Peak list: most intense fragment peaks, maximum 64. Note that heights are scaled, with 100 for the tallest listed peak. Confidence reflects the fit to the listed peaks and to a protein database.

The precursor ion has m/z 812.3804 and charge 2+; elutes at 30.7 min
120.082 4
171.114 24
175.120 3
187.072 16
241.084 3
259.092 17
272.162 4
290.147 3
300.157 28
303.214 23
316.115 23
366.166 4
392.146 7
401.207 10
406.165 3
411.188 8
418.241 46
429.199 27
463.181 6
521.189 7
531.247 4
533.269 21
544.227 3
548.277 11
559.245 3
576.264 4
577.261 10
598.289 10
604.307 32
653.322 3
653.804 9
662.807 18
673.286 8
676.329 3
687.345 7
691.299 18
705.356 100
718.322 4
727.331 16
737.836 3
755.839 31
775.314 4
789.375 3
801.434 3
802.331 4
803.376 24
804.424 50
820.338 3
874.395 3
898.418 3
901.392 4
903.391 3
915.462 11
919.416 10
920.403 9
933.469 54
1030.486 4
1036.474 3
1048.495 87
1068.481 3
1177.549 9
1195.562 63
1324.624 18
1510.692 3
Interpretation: LGQ[Deamidated]EFDEVTADDRK (prob. 0.99)
Monoisotopic mass: 1622.7424 Da
Explained intensity: 93%
Bond coverage: 12 of 13
Taxon: Homo sapiens
Neutral mass: 1622.746 Da
Residues the ladder does not order: R13-K14
Assignments:
ion	m/z
y2 +RK	303.214
y3 +D	418.241
y4 +D	533.269
y5 +A	604.307
y6 +T	705.356
y7 +V	804.424
y8 +E	933.469
y9 +D	1048.495
y10 +F	1195.562
y10^2	598.289
y11 +E	1324.624
y11^2	662.807
y12^2 +Q[Deamidated]	727.331
y13 +G	1510.692
y13^2	755.839
b2 +LG	171.114
b3 +Q[Deamidated]	300.157
b4 +E	429.199
b5 +F	576.264
b6 +D	691.299
b7 +E	820.338
b8 +V	919.416
y6-H2O	687.345
y8-H2O	915.462
y9-H2O	1030.486
y10-H2O	1177.549
y11-H2O^2	653.804
y12-H2O^2	718.322
b4-H2O	411.188
b5-NH3	559.245
b6-H2O	673.286
b7-H2O	802.331
b8-H2O	901.392
a3	272.162
a4	401.207
a5	548.277
p-H2O^2	803.376
internal GQ[Deamidated]	187.072
internal Q[Deamidated]E-H2O	241.084
internal Q[Deamidated]E	259.092
internal GQ[Deamidated]E	316.115
internal EFD	392.146
internal Q[Deamidated]EF	406.165
internal GQ[Deamidated]EF	463.181
internal Q[Deamidated]EFD	521.189
imm. F	120.082

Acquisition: The sample derives from Homo sapiens. The fragments were produced by HCD.